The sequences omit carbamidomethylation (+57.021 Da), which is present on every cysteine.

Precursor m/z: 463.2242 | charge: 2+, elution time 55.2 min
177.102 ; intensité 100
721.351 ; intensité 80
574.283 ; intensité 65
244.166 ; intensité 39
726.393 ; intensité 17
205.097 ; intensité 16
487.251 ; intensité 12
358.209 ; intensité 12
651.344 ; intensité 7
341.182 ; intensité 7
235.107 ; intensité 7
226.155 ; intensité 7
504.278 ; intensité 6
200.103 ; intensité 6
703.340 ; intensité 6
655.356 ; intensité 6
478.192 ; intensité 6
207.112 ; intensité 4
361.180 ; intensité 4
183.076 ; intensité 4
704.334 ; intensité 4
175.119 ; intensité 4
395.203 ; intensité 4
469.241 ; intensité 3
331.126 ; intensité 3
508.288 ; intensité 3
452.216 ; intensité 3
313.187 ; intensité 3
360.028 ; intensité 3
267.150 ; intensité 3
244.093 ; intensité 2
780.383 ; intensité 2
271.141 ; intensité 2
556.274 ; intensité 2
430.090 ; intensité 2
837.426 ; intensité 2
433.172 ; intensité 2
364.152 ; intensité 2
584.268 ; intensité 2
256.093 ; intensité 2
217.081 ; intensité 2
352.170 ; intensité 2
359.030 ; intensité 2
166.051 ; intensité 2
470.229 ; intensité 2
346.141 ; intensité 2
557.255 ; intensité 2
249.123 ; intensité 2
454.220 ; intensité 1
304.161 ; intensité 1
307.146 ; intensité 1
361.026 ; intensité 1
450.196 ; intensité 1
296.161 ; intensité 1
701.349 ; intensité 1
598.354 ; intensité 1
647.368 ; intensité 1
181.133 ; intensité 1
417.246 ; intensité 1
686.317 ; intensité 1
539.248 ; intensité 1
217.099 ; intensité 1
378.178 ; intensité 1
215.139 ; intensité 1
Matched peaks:
ion	m/z
a2	177.102
b2	205.097
int(FS-CO)	207.112
int(SE)	217.081
int(FS-H2O)	217.099
y2-H2O	226.155
int(FS)	235.107
int(EN)	244.093
y2	244.166
int(SEN)	331.126
y3-NH3	341.182
int(FSE-H2O)	346.141
y3	358.209
y6++	361.180
int(FSE)	364.152
prec-H2O++	454.220
y4-H2O	469.241
y4-NH3	470.229
int(FSEN)	478.192
y4	487.251
y5-H2O	556.274
y5-NH3	557.255
y5	574.283
y6-H2O	703.340
y6	721.351
Ranked matches: {"GFFSENPK": 0.99}
Modifications: none | Elemental formula: C43H60N10O13 | Error: -0.3 ppm | Bonds covered: 5 of 7 | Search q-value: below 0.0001 | Species: Aquifex aeolicus | Measured neutral mass: 924.434 Da | Stretches of unproven order: G1-F2, P7-K8

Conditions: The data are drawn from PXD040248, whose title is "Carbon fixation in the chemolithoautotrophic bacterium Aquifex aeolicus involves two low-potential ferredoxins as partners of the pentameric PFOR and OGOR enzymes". Species of origin: Aquifex aeolicus. Cells lysed, total soluble and membrane proteins solubilised in 5% SDS, trypsin digested on S-Trap micro columns; nano-LC C18 (EASY-spray) on Q Exactive Plus, top-10 data-dependent acquisition, Proteome Discoverer/Sequest search. Experimental condition: strain: VF5; material: cells; medium: SME mineral medium with thiosulfate under H2/CO2; time: late exponential phase; extract: total protein extract (5% SDS), S-Trap digestion. Proteolysis: trypsin. Fragment ions were generated by HCD.